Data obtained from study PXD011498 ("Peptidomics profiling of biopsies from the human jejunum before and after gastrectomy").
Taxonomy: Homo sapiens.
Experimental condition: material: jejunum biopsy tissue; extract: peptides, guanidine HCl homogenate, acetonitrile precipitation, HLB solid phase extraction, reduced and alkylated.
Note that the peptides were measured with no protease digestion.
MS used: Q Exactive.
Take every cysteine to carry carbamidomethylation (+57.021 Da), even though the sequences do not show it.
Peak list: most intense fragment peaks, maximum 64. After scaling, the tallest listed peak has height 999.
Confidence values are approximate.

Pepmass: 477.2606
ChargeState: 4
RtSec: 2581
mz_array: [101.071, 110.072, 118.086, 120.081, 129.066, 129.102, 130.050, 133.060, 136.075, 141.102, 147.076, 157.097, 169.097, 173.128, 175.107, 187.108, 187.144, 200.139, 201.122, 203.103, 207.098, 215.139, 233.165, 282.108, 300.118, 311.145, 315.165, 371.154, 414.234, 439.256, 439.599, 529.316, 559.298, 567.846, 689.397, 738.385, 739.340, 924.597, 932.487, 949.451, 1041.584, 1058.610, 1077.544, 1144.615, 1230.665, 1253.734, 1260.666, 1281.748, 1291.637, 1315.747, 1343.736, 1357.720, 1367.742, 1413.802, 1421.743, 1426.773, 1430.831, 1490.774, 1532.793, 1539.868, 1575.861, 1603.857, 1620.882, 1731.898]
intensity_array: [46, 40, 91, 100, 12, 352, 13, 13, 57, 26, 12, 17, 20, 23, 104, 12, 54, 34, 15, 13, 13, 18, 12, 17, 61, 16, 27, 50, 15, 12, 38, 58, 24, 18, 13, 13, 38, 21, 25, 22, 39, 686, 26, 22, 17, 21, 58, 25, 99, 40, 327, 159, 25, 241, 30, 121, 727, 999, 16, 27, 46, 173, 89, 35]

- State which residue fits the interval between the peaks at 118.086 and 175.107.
  The step is 57.021; glycine (G) has residue mass 57.021 and matches it.

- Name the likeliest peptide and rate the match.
  AKDVKFGADARALM[+15.9949]LQGV (prob. 99%)

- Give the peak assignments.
  y1 118.086, y2 175.107, b2 200.139, b3 315.165, b4 414.234, b6 689.397, b9 932.487, b12 1230.665, b13 1343.736, b14 1490.774, b15 1603.857, y2-H2O 157.097, y14-NH3++ 738.385, b14-CH4SO 1426.773, b15-CH4SO 1539.868, a13 1315.747, a15 1575.861, imm(Q) 101.071, imm(F) 120.081

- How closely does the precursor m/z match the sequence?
  m/z (calc) = 477.2608; error = -0.5 ppm.

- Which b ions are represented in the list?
  b2, b3, b4, b6, b9, b12, b13, b14 and b15.

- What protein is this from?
  60 kDa heat shock protein, mitochondrial (HSPD1, P10809), residues 27 to 44.